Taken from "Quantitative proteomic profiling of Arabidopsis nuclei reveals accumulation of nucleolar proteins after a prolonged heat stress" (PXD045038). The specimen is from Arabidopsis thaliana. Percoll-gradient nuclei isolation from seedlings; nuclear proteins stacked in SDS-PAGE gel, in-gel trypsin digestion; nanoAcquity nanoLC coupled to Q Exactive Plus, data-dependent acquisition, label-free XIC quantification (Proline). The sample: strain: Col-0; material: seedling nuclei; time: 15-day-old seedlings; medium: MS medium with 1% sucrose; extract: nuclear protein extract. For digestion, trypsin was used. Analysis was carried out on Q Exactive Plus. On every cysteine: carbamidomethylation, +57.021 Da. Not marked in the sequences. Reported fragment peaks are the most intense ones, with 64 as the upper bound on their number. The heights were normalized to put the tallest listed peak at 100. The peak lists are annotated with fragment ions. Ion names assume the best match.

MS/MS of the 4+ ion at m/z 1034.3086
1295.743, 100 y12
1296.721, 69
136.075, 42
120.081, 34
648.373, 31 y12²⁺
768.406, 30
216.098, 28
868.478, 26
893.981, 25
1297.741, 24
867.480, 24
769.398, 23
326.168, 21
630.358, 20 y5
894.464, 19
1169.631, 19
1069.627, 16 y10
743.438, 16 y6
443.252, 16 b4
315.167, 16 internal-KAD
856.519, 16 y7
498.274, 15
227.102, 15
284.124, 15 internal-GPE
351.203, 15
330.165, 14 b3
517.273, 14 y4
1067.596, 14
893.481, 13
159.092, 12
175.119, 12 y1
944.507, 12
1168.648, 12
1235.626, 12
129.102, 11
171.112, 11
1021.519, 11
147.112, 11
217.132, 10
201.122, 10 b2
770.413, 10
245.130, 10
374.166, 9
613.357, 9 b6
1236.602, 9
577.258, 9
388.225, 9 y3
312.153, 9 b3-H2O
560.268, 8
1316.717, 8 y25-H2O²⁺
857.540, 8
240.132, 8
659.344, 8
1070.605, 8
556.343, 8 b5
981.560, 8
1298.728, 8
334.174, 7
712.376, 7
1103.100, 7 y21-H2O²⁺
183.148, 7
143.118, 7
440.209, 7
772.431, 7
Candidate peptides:
1) LSELLGIEVTKADDCIGPEVESLVASLPEGGVLLLENVR [0.90]
Modified residues: only the fixed ones | Formula: C181H305N45O62S | Matched intensity: 33% | Source protein: Phosphoglycerate kinase 1, chloroplastic (PGK1, Q9LD57) | Protein's organism: Arabidopsis thaliana | Observed mass: 4133.205 Da | Stretches of unproven order: L1-S2, I7-L27, P28-E29, G30-V32, N37-V38